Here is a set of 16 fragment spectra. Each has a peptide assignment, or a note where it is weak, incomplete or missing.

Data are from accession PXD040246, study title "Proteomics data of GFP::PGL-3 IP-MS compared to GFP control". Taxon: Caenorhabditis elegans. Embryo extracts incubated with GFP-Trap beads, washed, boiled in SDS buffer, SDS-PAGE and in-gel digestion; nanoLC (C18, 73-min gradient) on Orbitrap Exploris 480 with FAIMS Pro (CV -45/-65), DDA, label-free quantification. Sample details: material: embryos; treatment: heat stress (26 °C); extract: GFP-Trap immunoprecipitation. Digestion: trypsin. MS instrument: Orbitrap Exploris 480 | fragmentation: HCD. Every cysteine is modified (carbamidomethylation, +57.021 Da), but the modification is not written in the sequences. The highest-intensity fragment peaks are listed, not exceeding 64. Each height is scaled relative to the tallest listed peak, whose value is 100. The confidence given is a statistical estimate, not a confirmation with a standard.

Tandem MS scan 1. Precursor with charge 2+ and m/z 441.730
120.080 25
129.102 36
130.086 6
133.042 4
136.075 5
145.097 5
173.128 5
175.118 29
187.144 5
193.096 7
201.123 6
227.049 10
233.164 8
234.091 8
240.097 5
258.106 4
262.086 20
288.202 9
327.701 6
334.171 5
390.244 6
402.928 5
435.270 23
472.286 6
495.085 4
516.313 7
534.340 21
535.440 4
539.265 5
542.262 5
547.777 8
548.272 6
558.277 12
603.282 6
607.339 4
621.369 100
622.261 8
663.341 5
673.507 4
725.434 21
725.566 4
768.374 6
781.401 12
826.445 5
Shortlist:
1. TCSVFLR - 99%
Mods: only the fixed ones; Molecular formula: C38H63N11O11S; Monoisotopic mass: 881.4429 Da; Matched intensity: 51%; Protein match: Serrate RNA effector molecule homolog (srrt-1, Q966L5); Residues: 265-271; Species: Caenorhabditis elegans
Ion assignments:
120.080  immonium F
133.042  immonium C(cam)
175.118  y(1)
234.091  a(2)
262.086  b(2)
288.202  y(2)
435.270  y(3)
534.340  y(4)
621.369  y(5)
781.401  y(6)

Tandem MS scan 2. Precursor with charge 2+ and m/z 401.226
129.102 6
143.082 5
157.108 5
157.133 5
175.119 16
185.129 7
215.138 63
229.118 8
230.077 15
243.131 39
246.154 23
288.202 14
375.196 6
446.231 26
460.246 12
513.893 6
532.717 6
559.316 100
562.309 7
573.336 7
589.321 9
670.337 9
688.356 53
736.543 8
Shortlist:
1. IELAEAR - 98%
Mods: none; Molecular formula: C34H60N10O12; Monoisotopic mass: 800.4392 Da; Matched intensity: 75%; Protein match: Ubiquitin-conjugating enzyme E2 J2 (ubc-15, A0A1T5HUK0); Residues: 365-371; Species: Caenorhabditis elegans
Ion assignments:
157.108  y(1)-H2O
157.133  int. LA-CO
175.119  y(1)
185.129  int. LA
215.138  a(2)
243.131  b(2)
246.154  y(2)
375.196  y(3)
446.231  y(4)
559.316  y(5)
688.356  y(6)

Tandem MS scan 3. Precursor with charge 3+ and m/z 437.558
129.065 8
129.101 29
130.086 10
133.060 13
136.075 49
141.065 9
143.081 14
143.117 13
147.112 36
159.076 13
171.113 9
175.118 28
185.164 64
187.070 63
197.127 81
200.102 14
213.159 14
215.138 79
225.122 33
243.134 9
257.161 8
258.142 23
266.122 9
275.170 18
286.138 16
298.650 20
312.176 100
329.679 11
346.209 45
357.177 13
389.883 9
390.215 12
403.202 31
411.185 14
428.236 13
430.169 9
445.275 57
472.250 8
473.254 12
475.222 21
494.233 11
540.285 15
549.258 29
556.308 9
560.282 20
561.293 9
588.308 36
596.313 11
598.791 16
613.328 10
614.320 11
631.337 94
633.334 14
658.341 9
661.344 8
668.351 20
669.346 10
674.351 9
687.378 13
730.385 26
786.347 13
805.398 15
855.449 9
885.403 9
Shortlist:
1. IVYEHQIDHR with an M+1 precursor - 80%
Ion assignments:
136.075  immonium Y
175.118  y(1)
185.164  a(2)
213.159  b(2)
312.176  y(2)
357.177  int. QID
403.202  y(6)²⁺
430.169  int. YEH
494.233  int. HQID
540.285  y(4)
549.258  y(8)²⁺
598.791  y(9)²⁺
668.351  y(5)
805.398  y(6)

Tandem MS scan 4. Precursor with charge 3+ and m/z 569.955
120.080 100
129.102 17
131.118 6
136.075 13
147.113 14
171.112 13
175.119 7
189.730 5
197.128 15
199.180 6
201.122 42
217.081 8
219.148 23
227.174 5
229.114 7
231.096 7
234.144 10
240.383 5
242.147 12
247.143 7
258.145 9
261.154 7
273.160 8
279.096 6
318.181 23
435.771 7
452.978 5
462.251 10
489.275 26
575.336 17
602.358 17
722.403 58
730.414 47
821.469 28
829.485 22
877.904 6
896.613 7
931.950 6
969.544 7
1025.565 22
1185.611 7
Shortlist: unidentified

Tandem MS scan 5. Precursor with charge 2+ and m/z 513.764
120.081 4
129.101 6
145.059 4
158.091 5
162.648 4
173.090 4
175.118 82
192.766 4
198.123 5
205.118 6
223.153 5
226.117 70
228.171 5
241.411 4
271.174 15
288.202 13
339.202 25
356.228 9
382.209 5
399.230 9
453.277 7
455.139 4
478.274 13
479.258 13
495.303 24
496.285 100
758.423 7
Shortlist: none found

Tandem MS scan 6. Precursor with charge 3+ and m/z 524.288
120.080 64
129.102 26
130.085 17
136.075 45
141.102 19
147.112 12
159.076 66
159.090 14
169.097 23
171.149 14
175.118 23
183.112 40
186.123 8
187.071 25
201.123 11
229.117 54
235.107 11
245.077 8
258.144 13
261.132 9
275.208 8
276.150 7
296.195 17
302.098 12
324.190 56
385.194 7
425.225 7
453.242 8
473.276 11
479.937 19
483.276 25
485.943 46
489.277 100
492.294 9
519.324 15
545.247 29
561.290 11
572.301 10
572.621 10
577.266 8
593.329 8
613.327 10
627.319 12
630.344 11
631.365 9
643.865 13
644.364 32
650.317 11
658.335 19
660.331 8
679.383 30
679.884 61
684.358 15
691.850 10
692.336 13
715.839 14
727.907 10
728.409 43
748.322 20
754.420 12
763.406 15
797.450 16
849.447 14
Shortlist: no peptide assigned

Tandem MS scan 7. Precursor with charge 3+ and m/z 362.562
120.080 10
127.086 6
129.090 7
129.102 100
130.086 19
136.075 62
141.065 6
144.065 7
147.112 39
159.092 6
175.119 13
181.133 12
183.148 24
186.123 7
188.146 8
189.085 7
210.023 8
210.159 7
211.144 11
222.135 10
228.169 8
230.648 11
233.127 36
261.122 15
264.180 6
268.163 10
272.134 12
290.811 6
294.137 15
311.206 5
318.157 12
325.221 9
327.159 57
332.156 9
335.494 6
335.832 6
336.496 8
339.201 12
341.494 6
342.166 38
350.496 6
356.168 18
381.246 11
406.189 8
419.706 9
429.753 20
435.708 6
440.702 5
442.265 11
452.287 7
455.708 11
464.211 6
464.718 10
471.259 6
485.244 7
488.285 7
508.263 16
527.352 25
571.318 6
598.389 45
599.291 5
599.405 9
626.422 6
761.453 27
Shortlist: not identified

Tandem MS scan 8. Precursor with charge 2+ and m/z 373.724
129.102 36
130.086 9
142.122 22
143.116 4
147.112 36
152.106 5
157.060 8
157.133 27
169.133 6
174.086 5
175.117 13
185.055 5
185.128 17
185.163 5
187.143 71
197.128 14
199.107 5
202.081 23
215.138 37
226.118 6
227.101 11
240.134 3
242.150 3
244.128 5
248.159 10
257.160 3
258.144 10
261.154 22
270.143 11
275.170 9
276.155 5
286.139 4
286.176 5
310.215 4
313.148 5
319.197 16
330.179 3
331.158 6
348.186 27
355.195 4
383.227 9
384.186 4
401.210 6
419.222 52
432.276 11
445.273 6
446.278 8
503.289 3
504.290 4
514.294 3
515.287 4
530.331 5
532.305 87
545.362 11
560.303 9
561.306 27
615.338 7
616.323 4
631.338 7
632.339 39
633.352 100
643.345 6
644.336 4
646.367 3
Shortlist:
1. ITLASNK - 98%
Mods: none; Molecular formula: C32H59N9O11; Monoisotopic mass: 745.4334 Da; Matched intensity: 65%; Protein match: Acidic leucine-rich nuclear phosphoprotein 32-related protein 1 (F33H2.3, O62220); Residues: 94-100; Species: Caenorhabditis elegans
Ion assignments:
129.102  y(1)-H2O
130.086  y(1)-NH3
147.112  y(1)
157.133  int. LA-CO
174.086  int. SN-CO
185.128  int. LA
187.143  a(2)
197.128  b(2)-H2O
202.081  int. SN
215.138  b(2)
244.128  y(2)-NH3
258.144  y(5)-NH3²⁺
261.154  y(2)
286.176  int. TLA
330.179  y(3)-H2O
331.158  y(3)-NH3
348.186  y(3)
401.210  y(4)-H2O
419.222  y(4)
514.294  y(5)-H2O
532.305  y(5)
615.338  y(6)-H2O
616.323  y(6)-NH3
633.352  y(6)

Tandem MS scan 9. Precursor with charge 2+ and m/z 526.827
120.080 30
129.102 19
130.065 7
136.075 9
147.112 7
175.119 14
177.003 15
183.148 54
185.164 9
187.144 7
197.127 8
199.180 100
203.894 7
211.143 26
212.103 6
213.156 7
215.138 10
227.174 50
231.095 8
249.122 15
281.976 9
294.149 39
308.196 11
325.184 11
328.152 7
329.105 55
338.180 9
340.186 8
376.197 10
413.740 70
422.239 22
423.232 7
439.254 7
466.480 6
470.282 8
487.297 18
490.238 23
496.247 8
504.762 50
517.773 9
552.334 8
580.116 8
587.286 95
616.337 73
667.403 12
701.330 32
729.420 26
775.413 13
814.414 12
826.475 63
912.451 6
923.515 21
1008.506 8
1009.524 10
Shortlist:
1. LLPIEVVNR - 95%
Mods: none; Molecular formula: C48H85N13O13; Monoisotopic mass: 1051.6390 Da; Matched intensity: 37%; Protein match: BPL/LPL catalytic domain-containing protein (bpl-1, Q9BI98); Residues: 929-937; Species: Caenorhabditis elegans
Ion assignments:
175.119  y(1)
199.180  a(2)
227.174  b(2)
340.186  int. PIE
413.740  y(7)²⁺
439.254  int. PIEV
470.282  y(8)²⁺
487.297  y(4)
616.337  y(5)
729.420  y(6)
826.475  y(7)

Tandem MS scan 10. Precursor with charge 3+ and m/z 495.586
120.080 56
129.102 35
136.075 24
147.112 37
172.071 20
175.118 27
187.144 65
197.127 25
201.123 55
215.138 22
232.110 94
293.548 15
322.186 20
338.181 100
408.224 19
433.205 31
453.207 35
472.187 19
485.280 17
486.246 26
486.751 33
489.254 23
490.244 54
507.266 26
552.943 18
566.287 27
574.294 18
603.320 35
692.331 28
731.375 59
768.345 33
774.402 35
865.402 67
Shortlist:
1. QIQHIPSDIDYR - 98%
Mods: none; Molecular formula: C65H101N19O21; Monoisotopic mass: 1483.7419 Da; Matched intensity: 42%; Protein match: pre-mRNA 3' end processing protein pfs-2 (pfs-2, U4PCM1); Residues: 670-681; Species: Caenorhabditis elegans
Ion assignments:
136.075  immonium Y
175.118  y(1)
338.181  y(2)
433.205  y(7)²⁺
453.207  y(3)
489.254  b(4)-H2O
490.244  b(4)-NH3
507.266  b(4)
566.287  y(4)
574.294  b(10)²⁺
603.320  b(5)-NH3
768.345  y(6)
865.402  y(7)

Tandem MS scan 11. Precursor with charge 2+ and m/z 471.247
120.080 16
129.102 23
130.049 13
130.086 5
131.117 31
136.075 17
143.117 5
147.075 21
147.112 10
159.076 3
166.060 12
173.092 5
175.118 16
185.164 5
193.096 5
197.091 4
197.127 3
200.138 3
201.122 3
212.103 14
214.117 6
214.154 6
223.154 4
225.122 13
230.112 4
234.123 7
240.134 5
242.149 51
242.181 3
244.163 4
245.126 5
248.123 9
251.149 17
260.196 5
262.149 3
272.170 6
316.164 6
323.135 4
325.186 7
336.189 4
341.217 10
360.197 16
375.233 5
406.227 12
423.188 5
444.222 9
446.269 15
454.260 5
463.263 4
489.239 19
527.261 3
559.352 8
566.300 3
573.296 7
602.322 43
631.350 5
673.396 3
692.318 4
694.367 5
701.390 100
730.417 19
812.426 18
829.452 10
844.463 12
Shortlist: no peptide assigned

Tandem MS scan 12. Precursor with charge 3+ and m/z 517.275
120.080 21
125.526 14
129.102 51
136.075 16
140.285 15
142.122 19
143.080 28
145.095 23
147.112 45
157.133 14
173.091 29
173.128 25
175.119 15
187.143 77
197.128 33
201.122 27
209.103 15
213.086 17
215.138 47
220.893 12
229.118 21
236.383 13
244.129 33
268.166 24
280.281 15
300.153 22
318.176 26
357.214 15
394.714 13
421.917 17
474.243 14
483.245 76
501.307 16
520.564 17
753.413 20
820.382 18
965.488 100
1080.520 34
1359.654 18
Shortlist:
1. LTAALDPDLDSYKK - 90%
Mods: none; Molecular formula: C69H112N16O24; Monoisotopic mass: 1548.8035 Da; Matched intensity: 71%; Protein match: Pre-mRNA-splicing factor syf-2 (syf-2, Q09385); Residues: 128-141; Species: Caenorhabditis elegans
Ion assignments:
129.102  y(1)-H2O
136.075  immonium Y
143.080  int. AA
145.095  int. TA-CO
147.112  y(1)
173.091  int. TA
187.143  a(2)
197.128  b(2)-H2O
201.122  int. LD-CO
213.086  int. DP
215.138  b(2)
229.118  int. LD
244.129  int. TAA
268.166  b(3)-H2O
300.153  int. ALD
357.214  b(4)
474.243  y(8)-H2O²⁺
483.245  y(8)²⁺
753.413  y(6)
965.488  y(8)
1080.520  y(9)

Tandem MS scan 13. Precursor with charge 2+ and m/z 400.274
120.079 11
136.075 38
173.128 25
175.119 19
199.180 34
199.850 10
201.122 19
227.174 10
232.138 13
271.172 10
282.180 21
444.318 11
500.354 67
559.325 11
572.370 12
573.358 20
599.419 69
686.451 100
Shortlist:
1. LSVVLLR - 45%
2. LSVVLIR - 45%
These differ only by I and L, which have the same mass.
Ion assignments under the best match:
173.128  a(2)
175.119  y(1)
199.180  int. LL-CO
201.122  b(2)
227.174  int. LL
271.172  y(2)-NH3
282.180  b(3)-H2O
500.354  y(4)
599.419  y(5)
686.451  y(6)

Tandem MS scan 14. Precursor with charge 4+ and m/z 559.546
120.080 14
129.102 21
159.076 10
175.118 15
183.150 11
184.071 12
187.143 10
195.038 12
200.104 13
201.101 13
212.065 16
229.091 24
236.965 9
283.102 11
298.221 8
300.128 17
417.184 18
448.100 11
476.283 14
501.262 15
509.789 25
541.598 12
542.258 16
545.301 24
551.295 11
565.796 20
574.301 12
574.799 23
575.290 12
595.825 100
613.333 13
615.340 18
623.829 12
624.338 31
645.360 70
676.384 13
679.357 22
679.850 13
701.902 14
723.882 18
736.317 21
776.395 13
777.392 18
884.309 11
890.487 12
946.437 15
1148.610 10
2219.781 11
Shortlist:
1. GEKYEEPIVTAWRPPGHIR - 90%
Mods: none; Molecular formula: C102H155N29O28; Monoisotopic mass: 2234.1596 Da; Matched intensity: 37%; Protein match: RNA helicase (sacy-1, Q9N5K1); Residues: 143-161; Species: Caenorhabditis elegans
Ion assignments:
159.076  a(2)
175.118  y(1)
417.184  b(7)²⁺
509.789  y(8)²⁺
545.301  y(9)²⁺
595.825  y(10)²⁺
645.360  y(11)²⁺
676.384  y(6)
701.902  y(12)²⁺
736.317  b(6)
946.437  b(8)

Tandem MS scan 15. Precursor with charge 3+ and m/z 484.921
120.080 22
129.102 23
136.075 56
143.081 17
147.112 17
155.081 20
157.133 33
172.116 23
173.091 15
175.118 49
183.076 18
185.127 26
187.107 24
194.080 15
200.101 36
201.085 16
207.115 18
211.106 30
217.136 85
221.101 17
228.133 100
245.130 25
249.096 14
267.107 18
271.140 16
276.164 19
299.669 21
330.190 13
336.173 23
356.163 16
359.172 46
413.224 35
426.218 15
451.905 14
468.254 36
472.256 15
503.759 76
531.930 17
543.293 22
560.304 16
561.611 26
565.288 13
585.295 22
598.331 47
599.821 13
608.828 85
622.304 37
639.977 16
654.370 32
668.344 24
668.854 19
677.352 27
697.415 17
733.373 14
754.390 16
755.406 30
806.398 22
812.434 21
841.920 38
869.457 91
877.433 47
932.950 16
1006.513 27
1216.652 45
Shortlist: no peptide assigned

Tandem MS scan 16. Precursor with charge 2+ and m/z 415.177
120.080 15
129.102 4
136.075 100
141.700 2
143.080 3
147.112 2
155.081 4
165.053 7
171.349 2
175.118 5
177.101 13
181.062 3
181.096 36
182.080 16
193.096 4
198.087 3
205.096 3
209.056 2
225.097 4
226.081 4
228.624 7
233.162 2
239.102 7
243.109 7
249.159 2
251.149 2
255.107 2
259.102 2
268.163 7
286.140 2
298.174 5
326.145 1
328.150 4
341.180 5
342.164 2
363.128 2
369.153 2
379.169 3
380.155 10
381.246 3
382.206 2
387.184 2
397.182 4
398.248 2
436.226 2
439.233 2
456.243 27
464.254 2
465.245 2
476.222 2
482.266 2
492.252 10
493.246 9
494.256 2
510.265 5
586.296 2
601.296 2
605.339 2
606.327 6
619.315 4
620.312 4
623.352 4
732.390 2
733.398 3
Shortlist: unassigned